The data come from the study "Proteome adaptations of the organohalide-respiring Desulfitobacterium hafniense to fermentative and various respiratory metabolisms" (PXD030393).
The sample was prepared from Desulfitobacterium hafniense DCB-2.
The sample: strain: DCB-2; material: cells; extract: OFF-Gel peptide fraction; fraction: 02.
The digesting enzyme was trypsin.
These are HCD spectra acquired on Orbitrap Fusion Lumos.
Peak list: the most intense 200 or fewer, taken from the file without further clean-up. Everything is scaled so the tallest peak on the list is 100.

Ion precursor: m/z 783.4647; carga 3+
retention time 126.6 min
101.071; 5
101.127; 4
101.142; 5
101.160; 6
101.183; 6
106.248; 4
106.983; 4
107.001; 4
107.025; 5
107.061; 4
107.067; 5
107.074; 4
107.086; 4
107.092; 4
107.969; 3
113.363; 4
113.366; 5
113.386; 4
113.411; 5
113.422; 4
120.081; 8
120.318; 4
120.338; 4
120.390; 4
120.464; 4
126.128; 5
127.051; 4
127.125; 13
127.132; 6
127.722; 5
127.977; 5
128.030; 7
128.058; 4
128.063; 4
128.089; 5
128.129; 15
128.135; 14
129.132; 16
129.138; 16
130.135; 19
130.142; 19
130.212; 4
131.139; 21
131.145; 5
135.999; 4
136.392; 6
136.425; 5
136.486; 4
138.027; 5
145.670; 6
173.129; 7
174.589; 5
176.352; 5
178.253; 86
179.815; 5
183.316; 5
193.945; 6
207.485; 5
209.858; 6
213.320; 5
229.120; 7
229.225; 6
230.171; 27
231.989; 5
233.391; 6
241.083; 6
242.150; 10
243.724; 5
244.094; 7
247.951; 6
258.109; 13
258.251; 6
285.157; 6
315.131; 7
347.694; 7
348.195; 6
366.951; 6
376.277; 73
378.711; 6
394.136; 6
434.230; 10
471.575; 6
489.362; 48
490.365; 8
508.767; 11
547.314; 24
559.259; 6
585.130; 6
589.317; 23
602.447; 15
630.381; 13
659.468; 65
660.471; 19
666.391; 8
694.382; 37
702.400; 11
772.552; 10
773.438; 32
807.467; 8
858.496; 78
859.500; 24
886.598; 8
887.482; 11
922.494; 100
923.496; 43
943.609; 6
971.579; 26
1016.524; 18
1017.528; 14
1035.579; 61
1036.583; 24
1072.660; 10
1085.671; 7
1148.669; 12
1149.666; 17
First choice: [TMT6plex]-GM[Oxidation]LFLDLIQEGNLGLIK[TMT6plex]
Confidence: 99%
Mods: a TMT 6/10/11-plex tag on the N-terminus, oxidation on M2 and a TMT 6/10/11-plex tag on K17
Share of listed intensity explained: 65%
Bonds covered: 14 of 16
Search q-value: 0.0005
Protein: RNA polymerase sigma factor SigA (sigA, B8FTY1)
Location: 158-174
Taxon: Desulfitobacterium hafniense
Neutral mass: 2347.372 Da
Residues the ladder does not order: G1-M2, E10-G11
Fragment assignments: 376.28 [y1], 489.36 [y2], 602.45 [y3], 659.47 [y4], 772.55 [y5], 886.60 [y6], 1072.66 [y8], 434.23 [b2], 547.31 [b3], 694.38 [b4], 807.47 [b5], 922.49 [b6], 1035.58 [b7], 1148.67 [b8], 630.38 [b4-CH4SO], 858.50 [b6-CH4SO], 971.58 [b7-CH4SO], 666.39 [a4], 229.12 [int(LD)], 242.15 [int(IQ)], 258.11 [int(QE)], 285.16 [int(GNL)], 315.13 [int(QEG)], 101.07 [immonium Q], 120.08 [immonium F], 230.17 [whole tag], 126.13 [reporter ion], 127.13 [reporter ion], 127.13 [reporter ion], 128.13 [reporter ion], 128.14 [reporter ion], 129.13 [reporter ion], 129.14 [reporter ion], 130.14 [reporter ion], 130.14 [reporter ion], 131.14 [reporter ion], 131.15 [reporter ion], 490.37 [y2 M+1], 660.47 [y4 M+1], 859.50 [b6-CH4SO M+1], 923.50 [b6 M+1], 1036.58 [b7 M+1], 1149.67 [b8 M+1]